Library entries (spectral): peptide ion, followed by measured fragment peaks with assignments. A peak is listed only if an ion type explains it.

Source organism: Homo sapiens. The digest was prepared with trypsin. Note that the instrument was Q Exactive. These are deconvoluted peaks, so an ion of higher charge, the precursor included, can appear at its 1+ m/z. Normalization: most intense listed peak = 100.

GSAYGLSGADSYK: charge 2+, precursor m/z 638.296
129.103	43	y1-H2O
130.087	17	y1-NH3
136.076	100	imm(Y)
145.061	9	b2
147.113	28	y1
198.088	51	b3-H2O
216.098	12	b3
258.143	14	internal GLS
292.130	12	internal AYG
310.175	21	y2
331.126	7	internal SGAD
397.210	17	y3
512.236	9	y4
640.295	21	y6
709.313	7	y7-H2O
727.327	49	y7
840.409	12	y8
897.431	50	y9
1060.493	12	y10
Chance of being right: 0.99

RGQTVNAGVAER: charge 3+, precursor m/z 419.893
101.071	15	imm(Q)
102.056	17	imm(E)
112.087	12	imm(R-NH3)
158.093	21	y1-NH3
175.119	100	y1
213.117	11	b4-H2O 2+
285.156	9	internal VNA
342.189	12	b3
375.199	50	y3
415.242	13	a4
425.226	25	b4-H2O
443.237	52	b4
474.267	21	y4
531.290	42	y5
542.305	19	b5
602.326	18	y6
656.348	20	b6
716.369	36	y7
767.376	14	b8-NH3
Chance of being right: 0.99

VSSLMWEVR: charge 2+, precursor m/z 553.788
102.056	21	imm(E)
104.053	18	imm(M)
159.092	26	imm(W)
159.113	39	a2
169.098	25	b2-H2O
175.120	100	y1
187.109	28	b2
256.130	34	b3-H2O
274.188	36	y2
589.310	52	y4
720.346	64	y5
920.466	44	y7
1007.498	30	y8
Chance of being right: 0.99

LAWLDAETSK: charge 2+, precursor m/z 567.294
102.056	4	imm(E)
129.103	11	y1-H2O
130.087	7	y1-NH3
147.113	10	y1
157.134	21	a2
185.129	8	b2
234.145	3	y2
799.387	5	b7
931.444	8	y8-H2O
949.461	100	y8
1020.505	5	y9
Chance of being right: 0.85

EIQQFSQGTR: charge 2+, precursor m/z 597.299
101.071	67	imm(Q)
102.055	14	a1
120.081	48	imm(F)
158.092	10	y1-NH3
175.119	62	y1
215.139	80	a2
225.124	33	b2-H2O
243.133	9	b2
333.189	40	y3
353.182	42	b3-H2O
444.219	10	y4-NH3
461.247	21	y4
548.280	90	y5
695.348	100	y6
806.381	22	y7-NH3
823.406	70	y7
933.455	54	y8-H2O
934.439	20	y8-NH3
951.464	39	y8
Chance of being right: 0.99